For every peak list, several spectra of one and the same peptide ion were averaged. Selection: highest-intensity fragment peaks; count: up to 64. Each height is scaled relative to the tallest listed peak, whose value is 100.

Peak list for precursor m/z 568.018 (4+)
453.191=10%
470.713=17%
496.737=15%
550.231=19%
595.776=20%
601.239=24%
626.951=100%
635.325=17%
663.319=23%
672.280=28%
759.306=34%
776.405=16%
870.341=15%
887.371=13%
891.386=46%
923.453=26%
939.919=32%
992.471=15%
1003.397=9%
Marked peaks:
- 601.239: y4
- 672.280: y5 +A
- 759.306: y6 +S
- 887.371: y7 +Q
- 891.386: y15^2
- 939.919: y16^2 +P
- 626.951: y16^3
- 470.713: b9^2
- 870.341: y7-17
- 453.191: PMSH internal
- 550.231: PPMSH internal
- 663.319: PPMSHL internal
Best candidate: ATAFPPMSHLLTDQSAC(+57.02)EHR
Confidence: fairly confident, 90%
Not ruled out: none found
Modifications: carbamidomethylation on C17
Formula: C96H149N29O31S2
Matched intensity: 75%
Bond coverage: 7 of 19

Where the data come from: Material from Zea mays was analysed. Peptides were fragmented with CID.